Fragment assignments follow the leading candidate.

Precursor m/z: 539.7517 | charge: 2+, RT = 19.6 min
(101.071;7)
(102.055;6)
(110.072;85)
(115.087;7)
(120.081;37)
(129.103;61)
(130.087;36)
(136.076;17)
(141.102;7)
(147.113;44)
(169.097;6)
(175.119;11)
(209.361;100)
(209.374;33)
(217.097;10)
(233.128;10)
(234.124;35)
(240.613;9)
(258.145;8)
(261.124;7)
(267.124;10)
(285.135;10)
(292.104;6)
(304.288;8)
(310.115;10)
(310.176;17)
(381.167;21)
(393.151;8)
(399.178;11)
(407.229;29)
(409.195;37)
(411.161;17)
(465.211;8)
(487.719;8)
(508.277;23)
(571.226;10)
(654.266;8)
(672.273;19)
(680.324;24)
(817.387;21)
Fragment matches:
- 147.11: y1
- 310.18: y2
- 407.23: y3
- 508.28: y4
- 680.32: y6
- 817.39: y7
- 409.20: y7 2+
- 399.18: b3
- 571.23: b5
- 672.27: b6
- 129.10: y1-H2O
- 130.09: y1-NH3
- 381.17: b3-H2O
- 654.27: b6-H2O
- 234.12: a2
- 233.13: int. PY-CO
- 261.12: int. PY
- 285.14: int. FH
- 310.12: int. HGD
- 411.16: int. HGDT
- 110.07: imm. H
- 120.08: imm. F
- 136.08: imm. Y
Putative IDs: {"NFHGDTPYK": "99%"}
PTMs: none; Elemental formula: C49H67N13O15; Monoisotopic mass: 1077.4880 Da; Error: +0.8 ppm; Matched intensity: 70%; Bonds covered: 6 of 8; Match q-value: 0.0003; Taxon: Macrostomum lignano; Residues the ladder does not order: N1-F2, G4-D5

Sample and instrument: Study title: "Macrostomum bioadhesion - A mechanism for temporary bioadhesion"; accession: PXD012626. The sample comes from Macrostomum lignano. Footprint, tail tissue or PNA pull-down proteins reduced (DTT), alkylated (iodoacetamide), digested with trypsin, chymotrypsin, V8, LysC or LysN, ZipTip C18 cleanup; nano-HPLC C18 column coupled to Q Exactive. The sample: strain: DV1. The proteins were cleaved with trypsin. For these measurements the instrument was Q Exactive and fragmentation was done by HCD.